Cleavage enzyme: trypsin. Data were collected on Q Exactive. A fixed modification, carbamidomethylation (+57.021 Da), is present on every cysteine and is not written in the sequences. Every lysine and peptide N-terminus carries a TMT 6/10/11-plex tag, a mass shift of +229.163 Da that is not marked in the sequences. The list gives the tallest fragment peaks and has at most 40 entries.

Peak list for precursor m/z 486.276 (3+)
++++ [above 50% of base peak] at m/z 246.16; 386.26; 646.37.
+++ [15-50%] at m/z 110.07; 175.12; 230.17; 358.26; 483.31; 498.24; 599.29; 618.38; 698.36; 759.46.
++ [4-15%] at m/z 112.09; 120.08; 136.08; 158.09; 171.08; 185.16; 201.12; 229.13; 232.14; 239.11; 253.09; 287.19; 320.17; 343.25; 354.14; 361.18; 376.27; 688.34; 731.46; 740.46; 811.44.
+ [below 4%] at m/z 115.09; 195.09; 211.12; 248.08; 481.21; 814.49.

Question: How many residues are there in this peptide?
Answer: Length: 11 residues.

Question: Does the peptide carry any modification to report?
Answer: Modifications to report: none.

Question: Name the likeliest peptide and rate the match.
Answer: GVPYIVTHDAR
Match confidence: 99%
Other candidates: none

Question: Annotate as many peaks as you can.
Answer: Imm-H = 110.07, Imm-R-NH3 = 112.09, Imm-Y = 136.08, y1-NH3 = 158.09, y1 = 175.12, int. VT = 201.12, int. TH-CO = 211.12, y2-NH3 = 229.13, cleaved tag = 230.17, int. TH = 239.11, y2 = 246.16, int. HD = 253.09, b1 = 287.19, int. THD = 354.14, a2 = 358.26, y3 = 361.18, b2 = 386.26, y4-NH3 = 481.21, b3 = 483.31, y4 = 498.24, y5 = 599.29, a4 = 618.38, b4 = 646.37, y6 = 698.36, a5 = 731.46, b5 = 759.46, y7 = 811.44

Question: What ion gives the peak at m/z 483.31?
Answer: That's b3 at m/z 483.31, in other words the first 3 residues (GVP), charge 1+.

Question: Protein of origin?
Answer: 40S ribosomal protein S4 (NEMVEDRAFT_v1g173646, A7SRV8), residues 135 to 145.

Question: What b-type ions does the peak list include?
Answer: b1, b2, b3, b4 and b5.

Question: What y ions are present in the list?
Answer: y1, y2, y3, y4, y5, y6 and y7.